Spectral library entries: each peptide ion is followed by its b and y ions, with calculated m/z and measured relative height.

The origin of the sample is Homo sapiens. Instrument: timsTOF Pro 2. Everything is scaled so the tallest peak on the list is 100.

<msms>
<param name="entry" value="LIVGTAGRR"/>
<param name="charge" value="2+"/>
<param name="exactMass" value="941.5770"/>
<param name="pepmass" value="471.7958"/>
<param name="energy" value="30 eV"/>
<moz>227.175 331.220 459.279 560.326 617.348 716.416 829.500</moz>
<ab>24 25 92 49 40 100 11</ab>
<ann>"b2" "y2" "y4" "y5" "y6" "y7" "y8"</ann>
</msms>

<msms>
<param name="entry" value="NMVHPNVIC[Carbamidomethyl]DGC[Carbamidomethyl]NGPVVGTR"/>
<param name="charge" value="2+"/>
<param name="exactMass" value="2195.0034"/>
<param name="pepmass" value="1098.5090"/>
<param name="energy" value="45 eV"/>
<moz>175.119 246.091 482.218 685.399 693.314 792.382 799.442 1016.494 1180.524 1291.552 1404.636 1511.619</moz>
<ab>46 14 100 54 12 65 16 52 79 37 16 30</ab>
<ann>"y1" "b2" "b4" "y7" "b6" "b7" "y8" "y10" "b10" "y12" "y13" "b13"</ann>
</msms>

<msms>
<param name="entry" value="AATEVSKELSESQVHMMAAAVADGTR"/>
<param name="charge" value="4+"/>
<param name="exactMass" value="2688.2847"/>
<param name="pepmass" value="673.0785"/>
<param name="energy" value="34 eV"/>
<moz>333.188 373.172 448.215 465.251 472.240 519.252 615.790 618.321 687.367 689.358 730.367 760.395 798.897 816.410 831.432 837.390 864.417 880.906 929.494 929.937 937.448 962.472 965.456 1000.974 1001.970 1036.493 1093.513 1232.600 1329.640 1459.728</moz>
<ab>50 22 68 20 11 100 5 19 6 19 15 21 15 12 12 38 9 5 21 41 21 22 21 35 5 12 49 24 31 18</ab>
<ann>"y3" "b4" "y4" "b9++" "b5" "y5" "y12++" "y6" "b7" "y7" "b14++" "y8" "b15++" "b8" "y9" "y16++" "b16++" "y17++" "b9" "b17++" "y18++" "y10" "b18++" "b19++" "y19++" "b20++" "y11" "b12" "y13" "b14"</ann>
</msms>

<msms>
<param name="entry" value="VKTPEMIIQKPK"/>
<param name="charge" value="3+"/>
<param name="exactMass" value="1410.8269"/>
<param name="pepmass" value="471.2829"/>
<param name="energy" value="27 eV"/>
<moz>228.171 244.166 307.205 329.218 343.681 372.261 426.271 429.267 493.789 500.319 542.315 555.314 584.842 592.839 613.403 656.886 686.354 726.487 799.438 857.528 986.570 1083.623 1184.671</moz>
<ab>9 21 17 19 13 22 5 21 18 45 35 33 6 16 100 14 25 25 15 12 6 13 9</ab>
<ann>"b2" "y2" "y5++" "b3" "b6++" "y3" "b4" "y7++" "y8++" "y4" "y9++" "b5" "b10++" "y10++" "y5" "y11++" "b6" "y6" "b7" "y7" "y8" "y9" "y10"</ann>
</msms>

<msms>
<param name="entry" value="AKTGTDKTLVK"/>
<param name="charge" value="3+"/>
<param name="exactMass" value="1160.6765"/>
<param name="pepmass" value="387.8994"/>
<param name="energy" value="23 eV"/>
<moz>359.265 431.256 458.759 459.256 460.313 481.779 545.827 588.408 703.435 804.483 861.504</moz>
<ab>48 100 37 12 57 68 52 12 21 28 13</ab>
<ann>"y3" "y8++" "b9++" "b5" "y4" "y9++" "y10++" "y5" "y6" "y7" "y8"</ann>
</msms>

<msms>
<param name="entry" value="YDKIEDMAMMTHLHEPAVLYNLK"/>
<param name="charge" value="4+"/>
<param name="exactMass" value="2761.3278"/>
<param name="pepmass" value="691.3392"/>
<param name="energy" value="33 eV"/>
<moz>279.098 374.240 407.193 459.276 520.277 537.303 592.327 649.319 650.387 717.399 749.456 764.346 820.493 833.443 898.963 917.545 923.402 934.482 966.424 1007.447 1046.588 1056.981 1057.515 1097.464 1122.036 1183.647 1228.505 1296.731</moz>
<ab>33 76 17 92 36 72 35 29 47 88 57 48 31 100 33 73 99 69 13 61 13 13 16 13 69 52 31 65</ab>
<ann>"b2" "y3" "b3" "y8++" "b4" "y4" "y10++" "b5" "y5" "y12++" "y6" "b6" "y7" "y14++" "y15++" "y8" "b15++" "y16++" "b8" "b17++" "y9" "b18++" "y18++" "b9" "y19++" "y10" "b10" "y11"</ann>
</msms>

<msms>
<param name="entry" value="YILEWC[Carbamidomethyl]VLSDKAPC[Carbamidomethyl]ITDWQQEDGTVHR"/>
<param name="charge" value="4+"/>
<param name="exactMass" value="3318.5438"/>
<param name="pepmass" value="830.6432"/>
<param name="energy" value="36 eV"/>
<moz>277.155 312.178 390.239 411.246 471.225 569.315 684.342 705.361 736.332 813.385 865.391 872.889 924.955 941.444 975.479 1032.992 1178.553 1255.581 1308.103 1471.656 1478.735</moz>
<ab>82 31 54 100 25 39 55 33 61 62 64 44 29 29 84 63 72 37 11 12 22</ab>
<ann>"b2" "y2" "b3" "y3" "y8++" "y5" "y6" "b5" "y12++" "y7" "b6" "y14++" "b15++" "y8" "b16++" "b17++" "y20++" "y10" "y22++" "y12" "b12"</ann>
</msms>

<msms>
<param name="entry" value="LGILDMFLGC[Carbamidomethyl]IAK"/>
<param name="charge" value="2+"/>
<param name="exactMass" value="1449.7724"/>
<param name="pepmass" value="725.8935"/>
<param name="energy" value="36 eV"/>
<moz>491.265 512.308 548.286 643.348 661.370 808.439 939.479 1054.506 1167.590</moz>
<ab>16 52 43 49 12 14 31 12 100</ab>
<ann>"y4" "b5" "y5" "b6" "y6" "y7" "y8" "y9" "y10"</ann>
</msms>

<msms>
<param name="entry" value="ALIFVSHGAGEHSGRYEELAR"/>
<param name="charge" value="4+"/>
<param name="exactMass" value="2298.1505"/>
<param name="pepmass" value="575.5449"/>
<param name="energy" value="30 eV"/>
<moz>298.213 359.240 445.281 488.283 497.259 540.775 541.785 609.305 610.315 617.325 631.381 673.826 702.337 737.855 766.366 780.389 834.896 878.411 927.946 993.511 1001.480</moz>
<ab>19 33 34 17 35 14 18 87 44 38 15 24 62 40 100 36 42 60 87 17 50</ab>
<ann>"b3" "y3" "b4" "y4" "y8++" "y9++" "b11++" "y10++" "b12++" "y5" "b6" "y11++" "y12++" "y13++" "y14++" "y6" "y15++" "y16++" "y17++" "y8" "y18++"</ann>
</msms>

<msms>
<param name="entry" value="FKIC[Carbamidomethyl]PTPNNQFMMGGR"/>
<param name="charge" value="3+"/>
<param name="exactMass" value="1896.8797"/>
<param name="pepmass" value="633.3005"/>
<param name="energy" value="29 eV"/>
<moz>289.162 374.197 420.202 536.766 549.285 551.243 576.258 600.795 674.329 698.311 1054.456 1347.651</moz>
<ab>25 55 46 100 22 73 11 45 35 43 42 12</ab>
<ann>"y3" "b6++" "y4" "b9++" "b4" "y5" "y10++" "b10++" "b11++" "y6" "y9" "b11"</ann>
</msms>

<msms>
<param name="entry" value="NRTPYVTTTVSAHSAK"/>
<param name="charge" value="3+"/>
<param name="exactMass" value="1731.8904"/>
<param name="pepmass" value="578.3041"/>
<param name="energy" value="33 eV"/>
<moz>257.143 372.199 442.241 513.278 600.310 632.315 699.378 731.383 800.426 832.431 901.474 1002.521 1034.526 1264.653</moz>
<ab>54 100 50 20 51 51 57 47 11 62 47 12 21 43</ab>
<ann>"y5++" "b3" "y4" "y5" "y6" "b5" "y7" "b6" "y8" "b7" "y9" "y10" "b9" "y12"</ann>
</msms>

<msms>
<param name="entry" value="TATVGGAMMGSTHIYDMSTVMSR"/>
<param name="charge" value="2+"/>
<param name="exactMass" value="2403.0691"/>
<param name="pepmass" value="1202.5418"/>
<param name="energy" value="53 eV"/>
<moz>373.208 393.191 558.288 593.308 680.340 811.380 926.407 1202.529 1202.554 1315.613 1339.613 1440.661 1478.677 1584.714</moz>
<ab>62 100 52 24 29 29 33 82 39 35 28 34 11 12</ab>
<ann>"b4" "y3" "b7" "y5" "y6" "y7" "y8" "b13" "y10" "b14" "y11" "y12" "b15" "y14"</ann>
</msms>

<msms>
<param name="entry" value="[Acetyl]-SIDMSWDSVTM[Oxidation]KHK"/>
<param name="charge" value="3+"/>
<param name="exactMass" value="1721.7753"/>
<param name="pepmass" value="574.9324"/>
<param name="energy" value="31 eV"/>
<moz>284.172 330.679 358.161 412.267 481.242 559.302 574.282 617.798 660.350 720.313 762.313 788.842 797.374 961.477 964.372 1063.440 1164.488</moz>
<ab>3 29 8 18 7 100 19 39 22 13 6 29 28 16 3 7 14</ab>
<ann>"y2" "y5++" "b3" "y3" "y8++" "y4" "y9++" "y10++" "y5" "b12++" "b6" "b13++" "y13++" "y8" "b8" "b9" "b10"</ann>
</msms>